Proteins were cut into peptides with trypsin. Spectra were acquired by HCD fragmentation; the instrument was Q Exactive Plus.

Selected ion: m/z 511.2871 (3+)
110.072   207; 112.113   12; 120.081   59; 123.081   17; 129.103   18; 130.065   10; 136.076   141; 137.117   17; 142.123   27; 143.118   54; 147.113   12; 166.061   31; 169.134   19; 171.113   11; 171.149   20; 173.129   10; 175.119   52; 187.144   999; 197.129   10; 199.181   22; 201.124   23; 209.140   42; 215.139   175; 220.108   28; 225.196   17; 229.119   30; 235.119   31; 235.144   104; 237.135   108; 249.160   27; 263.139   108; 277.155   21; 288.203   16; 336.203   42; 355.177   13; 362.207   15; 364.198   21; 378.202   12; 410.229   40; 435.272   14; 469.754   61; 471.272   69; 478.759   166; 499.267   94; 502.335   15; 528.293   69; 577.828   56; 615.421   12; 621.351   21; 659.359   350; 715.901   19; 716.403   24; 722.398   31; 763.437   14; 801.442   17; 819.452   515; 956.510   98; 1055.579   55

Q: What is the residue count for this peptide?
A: Residues: 12.

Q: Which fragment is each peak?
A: 110.072 = immonium H; 120.081 = immonium F; 136.076 = immonium Y; 175.119 = y1; 187.144 = a2; 197.129 = b2-H2O; 209.140 = internal-VH-CO; 215.139 = b2; 235.119 = internal-HP; 235.144 = internal-YV-CO; 237.135 = internal-VH; 249.160 = internal-LY-CO; 263.139 = internal-YV; 277.155 = internal-LY; 288.203 = y2; 336.203 = internal-VVH; 362.207 = internal-YVV; 378.202 = b3; 410.229 = y6^2; 435.272 = y3; 469.754 = y7-H2O^2; 478.759 = y7^2; 499.267 = internal-YVVH; 528.293 = y8^2; 577.828 = y9^2; 621.351 = y4; 659.359 = y10^2; 715.901 = y11^2; 716.403 = y11^2 13C; 722.398 = y5; 801.442 = y6-H2O; 819.452 = y6; 956.510 = y7; 1055.579 = y8

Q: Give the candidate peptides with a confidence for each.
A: TLYVVHPTWFIR [0.99]